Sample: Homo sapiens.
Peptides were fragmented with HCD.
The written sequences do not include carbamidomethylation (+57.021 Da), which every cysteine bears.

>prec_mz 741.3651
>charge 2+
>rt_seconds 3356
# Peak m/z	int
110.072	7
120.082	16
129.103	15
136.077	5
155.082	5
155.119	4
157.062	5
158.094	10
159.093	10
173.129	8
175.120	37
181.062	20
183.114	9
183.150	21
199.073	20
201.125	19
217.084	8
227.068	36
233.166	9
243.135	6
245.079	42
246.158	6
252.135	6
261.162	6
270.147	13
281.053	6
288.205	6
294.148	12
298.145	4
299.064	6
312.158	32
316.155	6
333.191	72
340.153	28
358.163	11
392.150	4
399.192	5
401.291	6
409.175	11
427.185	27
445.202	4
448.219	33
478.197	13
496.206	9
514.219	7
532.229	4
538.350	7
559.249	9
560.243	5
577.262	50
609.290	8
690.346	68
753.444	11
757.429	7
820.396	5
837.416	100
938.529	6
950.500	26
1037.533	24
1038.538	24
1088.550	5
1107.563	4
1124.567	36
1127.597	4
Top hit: EDISSLFIEDSAR - 0.99
PTMs: none
Molecular formula: C63H100N16O25
Monoisotopic mass: 1480.7046 Da
Intensity explained: 71%
Backbone bonds with an ion: 11 of 12
From protein: Follistatin-related protein 4 (FSTL4, Q6MZW2)
Organism: Homo sapiens
Precursor neutral mass: 1480.716 Da
Order not shown by the fragments: E1-D2
Labelled peaks: 120.082 = F immonium; 158.094 = y1-NH3; 173.129 = int IS-CO; 175.120 = y1; 183.114 = int IS-H2O; 201.125 = int IS; 217.084 = a2; 227.068 = b2-H2O; 233.166 = int LF-CO; 243.135 = int IE; 245.079 = b2; 246.158 = y2; 261.162 = int LF; 316.155 = int DIS; 333.191 = y3; 340.153 = b3-H2O; 358.163 = b3; 427.185 = b4-H2O; 448.219 = y4; 514.219 = b5-H2O; 532.229 = b5; 559.249 = y5-H2O; 577.262 = y5; 690.346 = y6; 820.396 = y7-NH3; 837.416 = y7; 950.500 = y8; 1037.533 = y9; 1038.538 = y9 isotope; 1124.567 = y10